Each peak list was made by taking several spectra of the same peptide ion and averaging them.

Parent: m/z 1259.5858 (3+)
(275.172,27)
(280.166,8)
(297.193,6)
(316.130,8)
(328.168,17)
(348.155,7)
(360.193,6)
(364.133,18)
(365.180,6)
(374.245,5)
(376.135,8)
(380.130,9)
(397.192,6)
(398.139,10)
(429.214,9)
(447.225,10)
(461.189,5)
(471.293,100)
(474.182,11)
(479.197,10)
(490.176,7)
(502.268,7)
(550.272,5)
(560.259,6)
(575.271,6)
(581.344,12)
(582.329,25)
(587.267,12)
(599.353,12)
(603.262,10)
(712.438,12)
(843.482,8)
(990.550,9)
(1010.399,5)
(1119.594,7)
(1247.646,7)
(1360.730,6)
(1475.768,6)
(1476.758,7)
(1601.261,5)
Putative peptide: YSMPVPMM(ox)NIINGGEHADNN(deam)VDIQEFMIQPVGAK
Estimated probability: 0.25
Not ruled out: YSM(ox)PVPMMNIIN(deam)GGEHADNNVDIQEFMIQPVGAK (confidence 0.25); YSMPVPM(ox)MNIINGGEHADNN(deam)VDIQEFMIQPVGAK (confidence 0.25); YSM(ox)PVPMMN(deam)IINGGEHADNNVDIQEFMIQPVGAK (confidence 0.05)
The site of the modification is ambiguous.
Peaks accounted for, assuming the first: 275.172 y3 | 316.130 internal-SMP | 328.168 internal-MPV | 364.133 b3-H2O | 374.245 y4 | 376.135 internal-PMM(ox) | 461.189 b4-H2O | 471.293 y5 | 479.197 b4 | 490.176 internal-PMM(ox)N | 560.259 b5-H2O | 582.329 y6-NH3 | 599.353 y6 | 603.262 internal-PMM(ox)NI | 712.438 y7 | 843.482 y8 | 990.550 y9 | 1119.594 y10 | 1247.646 y11 | 1360.730 y12 | 1475.768 y13 | 1476.758 y13 isotope

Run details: The sample was taken from Escherichia coli. Fragmentation type: HCD.